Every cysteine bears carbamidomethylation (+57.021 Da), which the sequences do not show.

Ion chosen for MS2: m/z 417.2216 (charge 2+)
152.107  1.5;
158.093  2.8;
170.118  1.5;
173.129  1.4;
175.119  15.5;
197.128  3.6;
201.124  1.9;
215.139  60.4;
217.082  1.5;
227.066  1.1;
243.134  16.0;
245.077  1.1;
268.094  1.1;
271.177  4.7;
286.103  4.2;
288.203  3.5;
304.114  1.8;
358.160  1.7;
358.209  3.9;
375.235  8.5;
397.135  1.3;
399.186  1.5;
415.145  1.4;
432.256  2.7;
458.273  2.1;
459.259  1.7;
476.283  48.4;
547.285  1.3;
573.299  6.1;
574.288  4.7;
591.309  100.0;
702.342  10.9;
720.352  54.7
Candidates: {"LEDTSLR": "99%"}
Monoisotopic mass: 832.4290 Da; Neutral mass: 832.429 Da
Explained peaks: y5 = 591.309, a2 = 215.139, y6 = 720.352, y4 = 476.283, b2 = 243.134, y1 = 175.119, y6-H2O = 702.342, y3 = 375.235, y5-H2O = 573.299, y5-NH3 = 574.288, y2-NH3 = 271.177, int DTS-H2O = 286.103, y3-NH3 = 358.209, y2 = 288.203, y1-NH3 = 158.093, y4-H2O = 458.273, int SL = 201.124, int DTS = 304.114, y4-NH3 = 459.259, b3 = 358.160, int DT = 217.082, int SL-CO = 173.129, int ED = 245.077, int ED-H2O = 227.066

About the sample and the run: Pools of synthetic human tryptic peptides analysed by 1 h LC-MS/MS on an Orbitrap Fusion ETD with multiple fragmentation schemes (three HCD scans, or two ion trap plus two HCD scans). Sample conditions: run type: standard. Fragmented using HCD. These are synthetic peptides, not a digest.